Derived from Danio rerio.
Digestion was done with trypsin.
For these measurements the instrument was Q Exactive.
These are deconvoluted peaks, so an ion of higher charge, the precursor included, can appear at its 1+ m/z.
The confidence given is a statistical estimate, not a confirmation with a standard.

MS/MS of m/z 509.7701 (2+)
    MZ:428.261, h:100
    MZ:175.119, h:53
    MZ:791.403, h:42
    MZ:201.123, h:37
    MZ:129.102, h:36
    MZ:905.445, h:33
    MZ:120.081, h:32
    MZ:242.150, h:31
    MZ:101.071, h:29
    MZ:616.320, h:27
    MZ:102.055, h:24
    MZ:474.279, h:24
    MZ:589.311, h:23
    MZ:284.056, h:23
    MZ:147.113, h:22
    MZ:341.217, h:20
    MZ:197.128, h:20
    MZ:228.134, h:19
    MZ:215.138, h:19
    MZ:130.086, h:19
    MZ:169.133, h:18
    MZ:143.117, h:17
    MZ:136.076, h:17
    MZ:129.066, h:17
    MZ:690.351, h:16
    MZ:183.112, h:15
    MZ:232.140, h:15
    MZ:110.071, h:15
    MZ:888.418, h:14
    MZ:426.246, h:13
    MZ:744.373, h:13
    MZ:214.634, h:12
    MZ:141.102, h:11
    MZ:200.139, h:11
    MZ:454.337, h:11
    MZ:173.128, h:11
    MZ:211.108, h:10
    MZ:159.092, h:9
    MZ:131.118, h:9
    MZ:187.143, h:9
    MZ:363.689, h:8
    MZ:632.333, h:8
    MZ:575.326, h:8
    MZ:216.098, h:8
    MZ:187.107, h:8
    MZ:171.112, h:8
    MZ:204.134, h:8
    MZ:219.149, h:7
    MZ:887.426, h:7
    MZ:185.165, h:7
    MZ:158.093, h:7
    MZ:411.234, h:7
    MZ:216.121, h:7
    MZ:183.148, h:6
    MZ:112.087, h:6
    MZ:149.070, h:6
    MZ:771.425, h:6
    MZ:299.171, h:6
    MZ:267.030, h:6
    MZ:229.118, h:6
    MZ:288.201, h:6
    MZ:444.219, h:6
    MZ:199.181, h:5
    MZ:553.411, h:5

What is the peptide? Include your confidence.
INTTDWIR
Conf.: very strong, 99%

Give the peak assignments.
175.119 is y1, 791.403 is y6, 905.445 is y7, 474.279 is y3, 589.311 is y4, 228.134 is b2, 690.351 is y5, 888.418 is y7-NH3, 200.139 is a2, 211.108 is b2-NH3, 159.092 is W immonium, 887.426 is y7-H2O, 158.093 is y1-NH3, 112.087 is R-NH3 immonium, 288.201 is y2, 444.219 is y7-H2O^2

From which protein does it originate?
Titin isoform X1 (ttn.1, A0AC58GHJ4), residues 13952 to 13959.

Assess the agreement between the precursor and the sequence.
m/z calculated: 509.7694. Resulting error: +1.3 ppm.